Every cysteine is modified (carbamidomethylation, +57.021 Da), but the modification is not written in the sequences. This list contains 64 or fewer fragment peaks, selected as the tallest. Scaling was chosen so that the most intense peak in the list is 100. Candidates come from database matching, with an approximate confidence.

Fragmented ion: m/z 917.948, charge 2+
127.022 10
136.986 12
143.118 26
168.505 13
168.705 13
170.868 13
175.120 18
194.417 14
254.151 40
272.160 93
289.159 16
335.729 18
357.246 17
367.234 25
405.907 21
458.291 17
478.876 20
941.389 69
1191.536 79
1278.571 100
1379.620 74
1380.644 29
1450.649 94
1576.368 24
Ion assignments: 175.120 y1; 941.389 y7; 1191.536 y9; 1278.571 y10; 1379.620 y11; 1450.649 y12; 272.160 b3; 254.151 b3-H2O; 367.234 b4-H2O; 143.118 a2
Assignment: GITIATSHIEYETEN(deam)R, 65%
Precursor neutral mass: 1833.881 Da

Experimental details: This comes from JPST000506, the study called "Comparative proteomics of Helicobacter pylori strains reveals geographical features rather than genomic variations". Recorded for this sample: organism: Helicobacter pylori. Digestion of the proteins employed trypsin.